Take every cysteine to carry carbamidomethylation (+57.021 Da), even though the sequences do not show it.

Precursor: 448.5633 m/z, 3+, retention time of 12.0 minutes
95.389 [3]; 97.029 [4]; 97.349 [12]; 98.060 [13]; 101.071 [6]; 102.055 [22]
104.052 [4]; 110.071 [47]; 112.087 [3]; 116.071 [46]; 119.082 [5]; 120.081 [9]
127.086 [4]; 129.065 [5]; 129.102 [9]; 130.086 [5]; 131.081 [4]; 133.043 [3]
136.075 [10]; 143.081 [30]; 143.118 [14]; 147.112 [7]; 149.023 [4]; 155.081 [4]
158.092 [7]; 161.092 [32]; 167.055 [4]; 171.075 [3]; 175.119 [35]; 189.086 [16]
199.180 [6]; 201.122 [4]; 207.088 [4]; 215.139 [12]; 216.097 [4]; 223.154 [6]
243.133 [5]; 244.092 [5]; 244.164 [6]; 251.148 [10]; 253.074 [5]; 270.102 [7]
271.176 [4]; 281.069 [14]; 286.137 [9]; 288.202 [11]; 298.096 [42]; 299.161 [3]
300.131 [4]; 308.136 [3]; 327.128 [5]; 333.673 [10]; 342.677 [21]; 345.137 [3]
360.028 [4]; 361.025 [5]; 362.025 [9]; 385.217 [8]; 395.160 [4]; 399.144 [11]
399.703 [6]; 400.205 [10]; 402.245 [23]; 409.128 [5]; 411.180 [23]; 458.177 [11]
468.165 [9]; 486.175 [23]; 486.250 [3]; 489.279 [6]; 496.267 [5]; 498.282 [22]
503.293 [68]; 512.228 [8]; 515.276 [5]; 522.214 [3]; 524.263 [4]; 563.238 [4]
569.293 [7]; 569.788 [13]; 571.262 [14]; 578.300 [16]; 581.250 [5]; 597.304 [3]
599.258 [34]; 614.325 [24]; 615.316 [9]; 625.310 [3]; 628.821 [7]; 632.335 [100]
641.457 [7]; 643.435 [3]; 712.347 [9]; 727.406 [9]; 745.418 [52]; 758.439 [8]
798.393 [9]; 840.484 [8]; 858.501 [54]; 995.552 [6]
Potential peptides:
1) STCHLIETNIR (confidence 0.99)
Modified residues: only the fixed ones
Calculated mass: 1342.6663 Da
Precursor mass error: +1.3 ppm
Share of listed intensity explained: 68%
Cleavages seen: 10 of 10
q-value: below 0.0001
Protein match: Calcium-activated potassium channel subunit beta-1 (KCNMB1, Q28266)
Residues: 51-61
Measured neutral mass: 1342.668 Da
Fragment ions:
102.06 → Imm-E
110.07 → Imm-H
112.09 → Imm-R-NH3
133.04 → Imm-C(cam)
158.09 → y1-NH3
161.09 → a2
171.08 → b2-H2O
175.12 → y1
189.09 → b2
215.14 → internal-IE-CO
216.10 → internal-TN
223.15 → internal-HL-CO
243.13 → internal-IE
251.15 → internal-HL
270.10 → internal-CH-CO
271.18 → y2-NH3
288.20 → y2
298.10 → internal-CH
300.13 → b5²⁺
327.13 → internal-ETN-H2O
345.14 → internal-ETN
385.22 → y3-NH3
399.14 → internal-TCH
402.25 → y3
411.18 → internal-CHL
458.18 → a4
468.17 → b4-H2O
486.18 → b4
489.28 → y8-H2O²⁺
498.28 → y8²⁺
503.29 → y4
512.23 → internal-TCHL
524.26 → internal-CHLI
569.29 → y9-H2O²⁺
569.79 → y9-NH3²⁺
571.26 → a5
578.30 → y9²⁺
581.25 → b5-H2O
599.26 → b5
614.33 → y5-H2O
628.82 → y10²⁺
632.34 → y5
712.35 → b6
727.41 → y6-H2O
745.42 → y6
840.48 → y7-H2O
858.50 → y7
995.55 → y8

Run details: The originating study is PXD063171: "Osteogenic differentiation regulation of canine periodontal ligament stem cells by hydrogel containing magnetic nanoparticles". The sample was obtained from Canis lupus lupus. Experimental condition: material: periodontal ligament stem cells. Protease for the digest: trypsin. The spectra were recorded on Q Exactive.